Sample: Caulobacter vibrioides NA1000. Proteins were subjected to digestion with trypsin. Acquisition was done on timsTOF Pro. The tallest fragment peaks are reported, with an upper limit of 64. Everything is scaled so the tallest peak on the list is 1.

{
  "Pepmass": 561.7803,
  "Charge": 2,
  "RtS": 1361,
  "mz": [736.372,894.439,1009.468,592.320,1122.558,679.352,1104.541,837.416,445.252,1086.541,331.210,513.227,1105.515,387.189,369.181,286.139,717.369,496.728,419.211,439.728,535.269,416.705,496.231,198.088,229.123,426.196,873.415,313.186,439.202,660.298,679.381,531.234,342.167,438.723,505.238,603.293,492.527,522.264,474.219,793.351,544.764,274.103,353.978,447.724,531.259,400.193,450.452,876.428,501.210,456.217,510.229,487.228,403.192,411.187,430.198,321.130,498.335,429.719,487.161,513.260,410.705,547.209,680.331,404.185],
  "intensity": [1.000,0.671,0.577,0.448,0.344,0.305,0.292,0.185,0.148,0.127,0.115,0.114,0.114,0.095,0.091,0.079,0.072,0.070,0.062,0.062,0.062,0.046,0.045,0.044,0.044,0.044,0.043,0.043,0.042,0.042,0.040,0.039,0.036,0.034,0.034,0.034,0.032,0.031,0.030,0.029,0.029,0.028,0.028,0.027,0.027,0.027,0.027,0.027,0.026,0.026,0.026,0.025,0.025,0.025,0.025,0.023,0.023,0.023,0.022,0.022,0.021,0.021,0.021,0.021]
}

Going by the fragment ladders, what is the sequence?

Precursor m/z = 561.7803, charge = 2+, neutral mass = 1121.546 Da.

From the C-terminus, the y series, with water plus one proton (19.018) as its origin:
y 331.210: +312.192 = perhaps R + R
y 445.252: +114.042 = N
y 592.320: +147.068 = F
y 679.352: +87.032 = S
y 736.372: +57.020 = G
y 837.416: +101.044 = T
y 894.439: +57.023 = G
y 1009.468: +115.029 = D
Whole peptide (MH+) minus the last y ion: 113.09 = L/I

The b ladder begins at 1.007 (a proton) and is read from the N-terminus:
b 286.139: +285.132 = a gap, perhaps E + R, or V + W
b 387.189: +101.050 = T
b 531.234: +144.045 = a gap, perhaps G + S

Partial sequence: LDGTGSFN<gap 312.192>. L stands for leucine or isoleucine, which have the same mass.

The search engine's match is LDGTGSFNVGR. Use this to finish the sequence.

312.192: VGR, 312.191 by calculation
Total: 1121.547 Da calculated, 1121.546 Da from the precursor.

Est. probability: 0.99
Peak annotations:
y3 331.210
y4 445.252
y5 592.320
y6 679.352
y7 736.372
y8 837.416
y8++ 419.211
y9 894.439
y9++ 447.724
y10 1009.468
y10++ 505.238
b3 286.139
b4 387.189
b6 531.234
y8-NH3++ 410.705
y9-H2O 876.428
y9-H2O++ 438.723
y10-H2O++ 496.231
y10-NH3++ 496.728
b5-H2O 426.196
b6-H2O 513.227
b7-H2O 660.298
b9-H2O 873.415
p 1122.558
internal DGT 274.103